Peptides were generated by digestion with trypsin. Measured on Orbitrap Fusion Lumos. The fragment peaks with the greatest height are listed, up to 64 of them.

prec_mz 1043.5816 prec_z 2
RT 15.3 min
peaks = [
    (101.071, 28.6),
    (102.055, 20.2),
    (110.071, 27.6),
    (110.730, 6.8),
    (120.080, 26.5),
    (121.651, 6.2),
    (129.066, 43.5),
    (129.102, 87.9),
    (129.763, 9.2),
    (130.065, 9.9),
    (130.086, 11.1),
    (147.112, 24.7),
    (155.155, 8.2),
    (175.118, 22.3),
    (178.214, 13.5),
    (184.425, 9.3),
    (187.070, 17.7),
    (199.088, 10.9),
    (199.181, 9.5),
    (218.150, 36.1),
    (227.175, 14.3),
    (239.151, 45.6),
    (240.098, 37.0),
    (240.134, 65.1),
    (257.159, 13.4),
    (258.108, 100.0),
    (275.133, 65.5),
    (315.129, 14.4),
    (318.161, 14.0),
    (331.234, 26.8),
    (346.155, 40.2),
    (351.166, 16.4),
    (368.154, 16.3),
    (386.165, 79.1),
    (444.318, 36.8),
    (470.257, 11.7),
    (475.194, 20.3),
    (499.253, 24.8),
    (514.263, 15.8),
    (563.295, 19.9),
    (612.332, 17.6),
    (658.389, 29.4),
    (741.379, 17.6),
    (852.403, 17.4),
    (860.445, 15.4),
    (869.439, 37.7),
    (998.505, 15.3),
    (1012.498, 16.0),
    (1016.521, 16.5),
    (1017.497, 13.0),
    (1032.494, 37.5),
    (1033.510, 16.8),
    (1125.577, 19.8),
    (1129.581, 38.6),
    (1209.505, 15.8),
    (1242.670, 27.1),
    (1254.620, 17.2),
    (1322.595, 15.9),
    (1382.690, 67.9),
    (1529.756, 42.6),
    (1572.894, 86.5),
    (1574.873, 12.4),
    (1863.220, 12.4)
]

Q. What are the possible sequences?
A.
- AGEQKPSSNLLEQFILLAK, almost certain, 99%

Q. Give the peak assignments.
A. a2 101.071, imm(E) 102.055, imm(F) 120.080, b2 129.066, y1-H2O 129.102, y1-NH3 130.086, y1 147.112, internal-GE 187.070, internal-LL-CO 199.181, y2 218.150, internal-LL 227.175, b3-H2O 240.098, internal-QK 257.159, b3 258.108, internal-GEQ 315.129, y3 331.234, b4-H2O 368.154, b4 386.165, y4 444.318, internal-NLLE 470.257, internal-PSSNL 499.253, b5 514.263, b11²⁺ 563.295, internal-PSSNLL 612.332, b10 1012.498, b11 1125.577, b12 1254.620, b13 1382.690, b14 1529.756, y14 1572.894